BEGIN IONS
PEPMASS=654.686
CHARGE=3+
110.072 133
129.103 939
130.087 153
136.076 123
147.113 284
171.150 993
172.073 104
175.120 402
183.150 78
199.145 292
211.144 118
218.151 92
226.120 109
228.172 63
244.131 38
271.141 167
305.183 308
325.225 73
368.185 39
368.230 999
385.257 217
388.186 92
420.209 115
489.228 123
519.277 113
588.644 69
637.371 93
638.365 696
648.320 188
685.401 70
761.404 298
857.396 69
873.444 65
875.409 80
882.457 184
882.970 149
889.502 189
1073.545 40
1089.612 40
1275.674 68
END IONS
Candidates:
1) VVSGDKTGETVKLEVDSAK, 99%
Mods: none
Elemental formula: C83H144N22O32
Calculated mass: 1961.0317 Da
Explained intensity: 54%
Bond coverage: 11 of 18
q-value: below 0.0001
Measured neutral mass: 1961.036 Da
Peak identities: y1-H2O = 129.103 | y1-NH3 = 130.087 | y1 = 147.113 | a2 = 171.150 | b2 = 199.145 | y2 = 218.151 | internal VK = 228.172 | internal DK = 244.131 | y3 = 305.183 | internal SGDK = 388.186 | y4 = 420.209 | y5 = 519.277 | y6 = 648.320 | y7 = 761.404 | b9 = 873.444 | y17²⁺ = 882.457 | y8 = 889.502 | b11 = 1073.545 | y10 = 1089.612 | y12 = 1275.674

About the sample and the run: Sampled organism(s): Neurospora crassa. Recorded for this sample: strain: FGSC 2489; genotype: wild type; medium: Vogel's salts, pre-grown on 2% sucrose; treatment: D-xylose; dose: 2 mM; time: 2 minute. The protease used was trypsin. The instrument was Q Exactive.